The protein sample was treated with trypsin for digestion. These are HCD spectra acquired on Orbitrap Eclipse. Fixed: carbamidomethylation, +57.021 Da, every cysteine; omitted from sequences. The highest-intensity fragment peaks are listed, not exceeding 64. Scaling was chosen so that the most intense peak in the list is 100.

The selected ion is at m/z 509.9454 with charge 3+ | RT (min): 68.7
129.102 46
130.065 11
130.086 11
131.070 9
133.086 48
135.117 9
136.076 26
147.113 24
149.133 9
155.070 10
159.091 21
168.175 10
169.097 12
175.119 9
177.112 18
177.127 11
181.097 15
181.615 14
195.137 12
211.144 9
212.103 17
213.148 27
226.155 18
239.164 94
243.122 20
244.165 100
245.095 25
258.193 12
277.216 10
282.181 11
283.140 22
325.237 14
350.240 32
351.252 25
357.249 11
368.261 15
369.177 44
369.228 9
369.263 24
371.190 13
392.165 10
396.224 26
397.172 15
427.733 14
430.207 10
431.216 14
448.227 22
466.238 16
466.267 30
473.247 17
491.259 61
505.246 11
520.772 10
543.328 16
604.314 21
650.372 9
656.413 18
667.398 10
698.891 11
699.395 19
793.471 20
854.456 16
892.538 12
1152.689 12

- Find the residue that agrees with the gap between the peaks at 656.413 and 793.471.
  Measured gap 137.058 versus residue mass 137.059: a match to histidine (H).

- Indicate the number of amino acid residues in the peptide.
  The peptide has 12 residues.

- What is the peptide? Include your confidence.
  MPM[Oxidation]FLVHLWLPK (0.90) / M[Oxidation]PMFLVHLWLPK (0.10)

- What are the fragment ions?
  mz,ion
147.113,y1
244.165,y2
357.249,y3
543.328,y4
656.413,y5
793.471,y6
892.538,y7
1152.689,y9
650.372,y10++
698.891,y11++
466.267,y11+++
129.102,y1-H2O
130.086,y1-NH3
226.155,y2-H2O
392.165,internal-PM[Oxidation]F
505.246,internal-PM[Oxidation]FL
604.314,internal-PM[Oxidation]FLV
159.091,imm(W)